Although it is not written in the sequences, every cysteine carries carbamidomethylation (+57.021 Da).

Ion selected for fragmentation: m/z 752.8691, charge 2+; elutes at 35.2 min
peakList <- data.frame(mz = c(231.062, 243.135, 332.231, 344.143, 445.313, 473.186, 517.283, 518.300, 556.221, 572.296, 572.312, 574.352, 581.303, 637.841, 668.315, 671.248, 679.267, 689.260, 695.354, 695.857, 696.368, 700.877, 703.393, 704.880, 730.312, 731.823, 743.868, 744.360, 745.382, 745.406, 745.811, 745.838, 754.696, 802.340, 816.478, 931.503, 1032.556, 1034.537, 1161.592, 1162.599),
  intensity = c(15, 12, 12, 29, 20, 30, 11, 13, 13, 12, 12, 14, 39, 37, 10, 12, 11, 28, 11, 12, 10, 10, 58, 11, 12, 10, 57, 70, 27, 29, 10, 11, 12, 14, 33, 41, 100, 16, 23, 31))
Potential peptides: {"DDIETDIEELGKK": "99%"}
Theoretical neutral mass: 1503.7304 Da | Explained intensity: 76% | Backbone bonds with an ion: 10 of 12 | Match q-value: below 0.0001 | Protein: Diaminopimelate decarboxylase (lysA, A0ABY0LP54) | Position in protein: 249-261 | Neutral mass: 1503.724 Da | Residues the ladder does not order: G11-K13
Annotated peaks: 231.062: b2, 332.231: y3, 344.143: b3, 445.313: y4, 473.186: b4, 556.221: b5-18, 572.296: y10-18^2, 574.352: y5, 581.303: y10^2, 637.841: y11^2, 671.248: b6-18, 689.260: b6, 695.354: y12^2, 695.857: y12^2+i, 703.393: y6, 743.868: prec-18^2, 744.360: prec-17^2, 802.340: b7, 816.478: y7, 931.503: y8, 1032.556: y9, 1161.592: y10, 1162.599: y10+i

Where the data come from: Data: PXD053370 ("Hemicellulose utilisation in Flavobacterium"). Sampled organism(s): Flavobacterium sp. F52. Sample conditions: strain: DSM2064 (UW101); material: whole cells; medium: minimal A medium with xyloglucan. Enzyme used for proteolysis: trypsin. The mass spectrometer used for acquisition was Orbitrap Fusion.